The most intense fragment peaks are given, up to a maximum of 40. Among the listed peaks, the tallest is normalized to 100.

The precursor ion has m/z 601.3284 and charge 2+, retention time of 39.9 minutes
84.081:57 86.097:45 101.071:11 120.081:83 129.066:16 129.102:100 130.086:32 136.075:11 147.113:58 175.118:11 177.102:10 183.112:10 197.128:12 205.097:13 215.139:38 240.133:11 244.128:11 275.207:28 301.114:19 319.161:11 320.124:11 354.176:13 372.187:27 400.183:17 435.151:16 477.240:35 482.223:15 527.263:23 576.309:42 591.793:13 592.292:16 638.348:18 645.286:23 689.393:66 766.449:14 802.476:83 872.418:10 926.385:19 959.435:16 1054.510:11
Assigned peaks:
175.118: y_1 +R
477.240: y_4 +STN
576.309: y_5 +V
689.393: y_6 +L
802.476: y_7 +I
129.066: b_2 +GA
301.114: b_4 +N(deam)G
400.183: b_5 +V
101.071: a_2
372.187: a_5
86.097: imm L/I
Peptide call: GAN(deam)GVILVSTNR
Posterior probability: 98%
Other possibilities: none
Elemental formula: C50H88N16O18; Calculated mass: 1200.6463 Da; Mass error: -3.3 ppm; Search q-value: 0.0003; Measured neutral mass: 1200.642 Da

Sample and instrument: The sample under study is from Maribacter sp. MAR_2009_72. The sample: strain: MAR_2009_72 (DSM 29384); material: cells; medium: HaHa_100V with 0.3 g/L casamino acids; treatment: galactose; dose: 2 g/L; time: harvest at OD600 0.25. The protease used was trypsin. The fragmentation method was HCD, and the measurements were made on Q Exactive HF.